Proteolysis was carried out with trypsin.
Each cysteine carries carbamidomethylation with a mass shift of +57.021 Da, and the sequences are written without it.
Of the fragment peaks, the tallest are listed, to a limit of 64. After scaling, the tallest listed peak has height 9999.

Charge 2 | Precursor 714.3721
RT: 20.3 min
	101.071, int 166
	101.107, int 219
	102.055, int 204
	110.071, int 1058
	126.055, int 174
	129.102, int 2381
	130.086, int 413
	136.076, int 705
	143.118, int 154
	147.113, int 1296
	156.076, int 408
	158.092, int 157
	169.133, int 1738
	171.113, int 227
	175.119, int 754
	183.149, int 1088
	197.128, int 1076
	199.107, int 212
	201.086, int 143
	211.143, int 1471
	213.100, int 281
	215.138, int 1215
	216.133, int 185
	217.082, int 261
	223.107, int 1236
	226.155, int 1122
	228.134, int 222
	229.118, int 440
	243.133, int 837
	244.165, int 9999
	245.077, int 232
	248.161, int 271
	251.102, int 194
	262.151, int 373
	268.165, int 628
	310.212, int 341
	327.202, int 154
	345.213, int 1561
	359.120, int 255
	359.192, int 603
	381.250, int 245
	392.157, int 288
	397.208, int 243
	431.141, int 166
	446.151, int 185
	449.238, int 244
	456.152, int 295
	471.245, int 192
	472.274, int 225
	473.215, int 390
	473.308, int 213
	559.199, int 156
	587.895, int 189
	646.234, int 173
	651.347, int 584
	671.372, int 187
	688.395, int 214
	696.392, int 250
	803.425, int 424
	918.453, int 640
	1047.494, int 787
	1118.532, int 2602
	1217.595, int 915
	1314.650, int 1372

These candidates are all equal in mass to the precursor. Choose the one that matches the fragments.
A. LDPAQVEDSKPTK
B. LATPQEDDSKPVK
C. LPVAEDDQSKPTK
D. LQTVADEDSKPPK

The answer is C. b and y ions that find a matching peak: 7 for A, 2 for B, 14 for C and 4 for D.

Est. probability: 99%
Fragment annotation:
1118.532  y10
129.102  y1-H2O
345.213  y3
211.143  b2
1314.650  y12
147.113  y1
183.149  a2
1217.595  y11
1047.494  y9
918.453  y8
268.165  internal PVA
803.425  y7
130.086  y1-NH3
310.212  b3
248.161  y2
359.120  internal DDQ
381.250  b4
397.208  internal PVAE
101.107  immonium K
688.395  y6
473.308  y4
102.055  immonium E
671.372  y6-NH3
446.151  internal DDQS
431.141  internal AEDD
101.071  immonium Q
327.202  y3-H2O